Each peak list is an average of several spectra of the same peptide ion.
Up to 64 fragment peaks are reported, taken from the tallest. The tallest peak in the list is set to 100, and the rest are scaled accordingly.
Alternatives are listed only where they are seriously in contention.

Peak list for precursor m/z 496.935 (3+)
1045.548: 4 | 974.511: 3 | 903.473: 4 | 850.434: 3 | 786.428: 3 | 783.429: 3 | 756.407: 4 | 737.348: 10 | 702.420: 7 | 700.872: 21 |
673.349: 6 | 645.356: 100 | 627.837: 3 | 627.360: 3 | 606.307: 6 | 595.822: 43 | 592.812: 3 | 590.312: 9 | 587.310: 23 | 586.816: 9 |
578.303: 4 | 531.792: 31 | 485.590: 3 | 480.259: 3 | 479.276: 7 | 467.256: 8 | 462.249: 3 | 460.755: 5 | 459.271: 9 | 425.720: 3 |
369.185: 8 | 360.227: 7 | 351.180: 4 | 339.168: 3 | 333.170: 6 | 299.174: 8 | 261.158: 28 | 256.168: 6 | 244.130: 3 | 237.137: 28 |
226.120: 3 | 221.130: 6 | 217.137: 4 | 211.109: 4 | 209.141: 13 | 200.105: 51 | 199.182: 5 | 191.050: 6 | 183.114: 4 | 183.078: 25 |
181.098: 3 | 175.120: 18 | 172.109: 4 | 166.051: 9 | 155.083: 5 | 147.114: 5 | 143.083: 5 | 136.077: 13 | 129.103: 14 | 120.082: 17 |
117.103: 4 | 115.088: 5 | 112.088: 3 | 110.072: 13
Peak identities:
y11^2 645.356
b2 200.105
y10^2 595.822
y9^2 531.792
b2-NH3 183.078
y10-NH3^2 587.310
y12-NH3^2 700.872
y1 175.120
immonium F 120.082
y10-H2O^2 586.816
b3 299.174
int. AA-CO 115.088
int. AA 143.083
y7^2 460.755
a2 172.109
y9-NH3 1045.548
y6-NH3 756.407
y7-NH3 903.473
b5-H2O 480.259
y8-NH3 974.511
y5-NH3 627.360
immonium R-NH3 112.088
Proposed peptides:
1) AQVQAAFEEIARR 90%
Modified residues: none; Formula: C64H105N21O20; Theoretical neutral mass: 1487.7845 Da; Explained intensity: 57%; Protein match: Hydrogenase-2 operon protein HybE (hybE, P0AAN1); Taxon: Escherichia coli; Residues whose order the peaks leave open: A1-Q2, F7-R12

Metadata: The material is from Escherichia coli. Tandem mass spectra were obtained by HCD.